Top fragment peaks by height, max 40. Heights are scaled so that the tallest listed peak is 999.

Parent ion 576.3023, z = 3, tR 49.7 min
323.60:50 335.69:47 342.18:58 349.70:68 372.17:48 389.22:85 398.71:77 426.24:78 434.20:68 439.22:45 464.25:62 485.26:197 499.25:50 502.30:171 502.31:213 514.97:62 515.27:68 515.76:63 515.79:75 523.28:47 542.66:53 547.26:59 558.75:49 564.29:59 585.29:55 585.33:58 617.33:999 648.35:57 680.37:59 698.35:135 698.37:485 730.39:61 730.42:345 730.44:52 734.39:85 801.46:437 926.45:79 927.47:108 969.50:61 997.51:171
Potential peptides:
#1 LFSHVNPMAIDLVDR | 99%
Mods: none
Monoisotopic mass: 1725.8872 Da
Precursor error: -1.2 ppm
Backbone bonds with an ion: 7 of 14
What each peak is: y5 at 617.33; b6 at 698.37; y7 at 801.46; y6 at 730.42; b4 at 485.26; b9 at 997.51; y4 at 502.30; y3 at 389.22; b8 at 926.45; y9²⁺ at 515.27; b6-H2O at 680.37; b9²⁺ at 499.25

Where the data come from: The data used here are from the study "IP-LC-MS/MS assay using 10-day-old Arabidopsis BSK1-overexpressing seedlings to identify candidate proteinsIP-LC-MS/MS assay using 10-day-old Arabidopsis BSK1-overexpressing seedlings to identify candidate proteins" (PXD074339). The origin of the sample is Arabidopsis thaliana. The sample: material: seedlings; time: 10 days; extract: anti-GFP immunoprecipitation. Digestion: trypsin. How were the spectra acquired? On timsTOF Pro, using CID.